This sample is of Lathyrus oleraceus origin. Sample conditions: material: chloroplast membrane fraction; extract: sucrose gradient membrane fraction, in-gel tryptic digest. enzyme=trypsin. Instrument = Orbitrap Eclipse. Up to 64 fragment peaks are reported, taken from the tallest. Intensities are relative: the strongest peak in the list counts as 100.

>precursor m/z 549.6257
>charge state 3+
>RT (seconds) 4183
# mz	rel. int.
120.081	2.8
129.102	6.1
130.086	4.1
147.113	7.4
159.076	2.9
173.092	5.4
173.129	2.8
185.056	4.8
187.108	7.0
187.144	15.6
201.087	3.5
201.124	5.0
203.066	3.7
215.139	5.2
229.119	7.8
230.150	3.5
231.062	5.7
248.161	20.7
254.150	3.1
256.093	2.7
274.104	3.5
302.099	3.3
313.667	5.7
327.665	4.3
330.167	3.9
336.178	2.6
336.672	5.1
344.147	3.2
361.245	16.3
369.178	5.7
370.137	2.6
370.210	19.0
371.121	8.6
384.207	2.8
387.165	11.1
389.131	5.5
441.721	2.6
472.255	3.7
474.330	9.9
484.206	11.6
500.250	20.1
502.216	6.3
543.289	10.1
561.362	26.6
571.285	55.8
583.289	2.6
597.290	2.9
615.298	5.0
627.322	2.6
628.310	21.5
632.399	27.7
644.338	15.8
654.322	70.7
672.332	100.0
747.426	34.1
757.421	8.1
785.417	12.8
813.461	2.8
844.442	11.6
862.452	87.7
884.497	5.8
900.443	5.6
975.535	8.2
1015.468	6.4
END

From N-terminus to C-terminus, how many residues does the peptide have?
The peptide is 15 residues long.

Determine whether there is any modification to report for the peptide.
None.

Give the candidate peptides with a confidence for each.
{"DRDLATIDDASLLTK": 0.99}

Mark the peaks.
129.10 y1-H2O
130.09 y1-NH3
147.11 y1
159.08 internal-AS
173.09 internal-AT
173.13 internal-SL-CO
187.14 internal-TI-CO
201.12 internal-SL
203.07 internal-DD-CO
215.14 internal-TI
229.12 internal-DL
230.15 y2-H2O
231.06 internal-DD
248.16 y2
256.09 internal-DAS-H2O
274.10 internal-DAS
302.10 internal-DDA
327.67 b6-H2O(2+)
330.17 internal-TID
336.67 b6(2+)
344.15 internal-IDD
361.25 y3
370.14 b3-NH3
384.21 b7-H2O(2+)
387.17 b3
389.13 internal-DDAS
441.72 b8-H2O(2+)
472.26 a4
474.33 y4
500.25 b4
543.29 a5
561.36 y5
571.29 b5
632.40 y6
644.34 a6
654.32 b6-H2O
672.33 b6
747.43 y7
757.42 y14-H2O(2+)
785.42 b7
844.44 y8-H2O
862.45 y8
900.44 b8
975.54 y9
1015.47 b9

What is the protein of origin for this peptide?
K(+) efflux antiporter 2 (KIW84_033671, A0A9D4XWH9, Pisum sativum), residues 409 to 423.

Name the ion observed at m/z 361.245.
Peak at m/z 361.245, assigned y3: the last 3 residues (LTK), charge 1+.